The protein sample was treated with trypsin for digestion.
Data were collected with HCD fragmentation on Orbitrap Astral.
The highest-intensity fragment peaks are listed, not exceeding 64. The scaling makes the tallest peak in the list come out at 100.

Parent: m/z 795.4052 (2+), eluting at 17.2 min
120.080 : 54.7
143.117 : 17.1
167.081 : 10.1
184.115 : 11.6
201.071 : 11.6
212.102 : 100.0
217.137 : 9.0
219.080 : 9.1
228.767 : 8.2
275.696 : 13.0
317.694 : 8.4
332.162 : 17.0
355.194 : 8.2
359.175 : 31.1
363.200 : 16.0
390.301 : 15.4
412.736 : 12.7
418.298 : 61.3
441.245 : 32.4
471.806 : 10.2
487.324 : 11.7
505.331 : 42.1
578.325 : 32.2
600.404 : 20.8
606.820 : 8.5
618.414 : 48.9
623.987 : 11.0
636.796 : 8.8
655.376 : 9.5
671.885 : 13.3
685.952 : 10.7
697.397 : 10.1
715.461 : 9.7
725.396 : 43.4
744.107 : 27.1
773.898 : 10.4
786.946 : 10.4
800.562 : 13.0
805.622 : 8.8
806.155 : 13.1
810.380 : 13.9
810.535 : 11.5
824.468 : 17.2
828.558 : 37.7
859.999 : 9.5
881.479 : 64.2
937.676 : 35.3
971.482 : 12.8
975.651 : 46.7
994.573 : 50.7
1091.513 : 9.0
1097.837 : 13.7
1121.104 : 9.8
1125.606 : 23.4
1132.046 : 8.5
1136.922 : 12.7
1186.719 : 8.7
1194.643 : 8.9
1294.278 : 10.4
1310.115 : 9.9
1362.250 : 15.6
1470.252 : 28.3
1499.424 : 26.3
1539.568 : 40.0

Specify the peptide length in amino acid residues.
It contains 11 residues.

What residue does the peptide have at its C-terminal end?
It is aspartate (D).

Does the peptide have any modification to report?
Yes, as follows: a TMTpro tag on the N-terminus and carbamidomethylation on C2.

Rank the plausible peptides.
[+304.2071]-LC[+57.0215]FVGLMSMID
Probability correct: 0.99

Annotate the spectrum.
imm(F) = 120.08, internal LMS = 332.16, a1 = 390.30, b1 = 418.30, b2 = 578.33, a3 = 697.40, b3 = 725.40, b4 = 824.47, b5 = 881.48, b6 = 994.57, b7 = 1125.61, b8-H2O = 1194.64

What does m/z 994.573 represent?
For m/z 994.573, the assignment is b6: the first 6 residues (LCFVGL), charge 1+.